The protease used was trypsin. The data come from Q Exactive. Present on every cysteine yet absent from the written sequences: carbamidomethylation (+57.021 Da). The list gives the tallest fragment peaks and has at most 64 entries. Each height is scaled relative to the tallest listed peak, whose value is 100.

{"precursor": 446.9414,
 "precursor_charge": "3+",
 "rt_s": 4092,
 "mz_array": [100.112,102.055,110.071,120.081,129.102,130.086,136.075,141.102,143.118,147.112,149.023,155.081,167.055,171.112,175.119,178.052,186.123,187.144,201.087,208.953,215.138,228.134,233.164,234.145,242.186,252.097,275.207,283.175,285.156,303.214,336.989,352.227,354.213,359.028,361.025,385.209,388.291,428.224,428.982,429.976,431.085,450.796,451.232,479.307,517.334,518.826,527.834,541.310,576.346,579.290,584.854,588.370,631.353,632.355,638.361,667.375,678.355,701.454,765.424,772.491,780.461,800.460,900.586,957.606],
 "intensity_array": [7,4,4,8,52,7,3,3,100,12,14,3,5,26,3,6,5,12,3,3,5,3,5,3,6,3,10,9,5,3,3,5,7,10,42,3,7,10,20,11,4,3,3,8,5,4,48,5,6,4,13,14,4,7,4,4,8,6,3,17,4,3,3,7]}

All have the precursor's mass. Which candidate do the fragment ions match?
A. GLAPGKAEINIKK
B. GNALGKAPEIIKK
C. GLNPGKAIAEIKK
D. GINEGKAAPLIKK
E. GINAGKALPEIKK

C.

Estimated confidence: near certain
Interpreted peaks:
imm E	102.055
y1-H2O	129.102
y1-NH3	130.086
a2	143.118
y1	147.112
PG internal	155.081
b2	171.112
GK internal	186.123
AE internal	201.087
LN internal	228.134
IK internal	242.186
y2	275.207
PGK internal	283.175
b3	285.156
y10^3	352.227
PGKA internal	354.213
AIAE internal	385.209
y3	388.291
y8^2	450.796
y9^2	479.307
y4	517.334
y10-H2O^2	518.826
y10^2	527.834
y11-NH3^2	576.346
y11^2	584.854
y5	588.370
b7	638.361
y6	701.454
y7	772.491
y8	900.586
y9	957.606